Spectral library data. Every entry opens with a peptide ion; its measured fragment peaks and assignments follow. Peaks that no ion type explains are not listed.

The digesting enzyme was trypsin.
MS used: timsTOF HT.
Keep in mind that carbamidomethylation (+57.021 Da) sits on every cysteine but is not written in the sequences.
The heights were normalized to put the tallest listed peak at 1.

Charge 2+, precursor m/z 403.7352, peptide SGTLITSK
BEGIN PEAKS
317.184 ... 0.069 <y3-H2O>
335.193 ... 0.491 <y3>
341.181 ... 0.074 <b4-H2O>
395.222 ... 0.062 <precursor-NH3 2+>
448.277 ... 0.542 <y4>
561.361 ... 1.000 <y5>
662.406 ... 0.227 <y6>
701.417 ... 0.231 <y7-H2O>
719.426 ... 0.276 <y7>
END PEAKS
Probability correct: 99%

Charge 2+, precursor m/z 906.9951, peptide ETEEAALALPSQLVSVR
BEGIN PEAKS
342.129 ... 0.021 <b3-H2O>
360.141 ... 0.018 <b3>
361.221 ... 0.064 <y3>
401.167 ... 0.023 <EEAA internal>
431.175 ... 0.030 <TEEA internal>
460.287 ... 0.017 <y4>
461.188 ... 0.016 <a4>
471.169 ... 0.020 <b4-H2O>
489.183 ... 0.058 <b4>
542.208 ... 0.058 <b5-H2O>
560.222 ... 0.126 <b5>
603.263 ... 0.021 <a6>
613.247 ... 0.150 <b6-H2O>
631.258 ... 0.193 <b6>
716.346 ... 0.035 <a7>
726.331 ... 0.091 <b7-H2O>
744.342 ... 0.268 <b7>
787.382 ... 0.020 <a8>
788.463 ... 0.017 <y7>
797.372 ... 0.052 <b8-H2O>
815.381 ... 0.434 <b8>
868.495 ... 0.014 <y8-NH3>
885.516 ... 1.000 <y8>
910.452 ... 0.042 <b9-H2O>
928.464 ... 0.149 <b9>
998.601 ... 0.353 <y9>
1069.636 ... 0.343 <y10>
1182.721 ... 0.114 <y11>
1253.759 ... 0.040 <y12>
1812.971 ... 0.091 <precursor>
END PEAKS
Probability correct: 99%

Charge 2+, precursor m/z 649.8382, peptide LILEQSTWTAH
BEGIN PEAKS
227.173 ... 0.042 <b2>
243.134 ... 0.046 <LE internal>
328.161 ... 0.085 <y3>
340.258 ... 0.162 <b3>
469.303 ... 0.061 <b4>
484.277 ... 0.104 <ILEQ internal>
514.241 ... 0.062 <y4>
593.303 ... 0.056 <y10 2+>
615.292 ... 0.146 <y5>
684.391 ... 0.037 <b6>
702.323 ... 0.563 <y6>
812.378 ... 0.063 <y7-H2O>
830.382 ... 0.524 <y7>
941.402 ... 0.074 <y8-H2O>
959.424 ... 0.565 <y8>
1054.494 ... 0.120 <y9-H2O>
1054.552 ... 0.051 <b9-H2O>
1072.505 ... 1.000 <y9>
1185.587 ... 0.083 <y10>
1298.672 ... 0.402 <precursor>
END PEAKS
Probability correct: 99%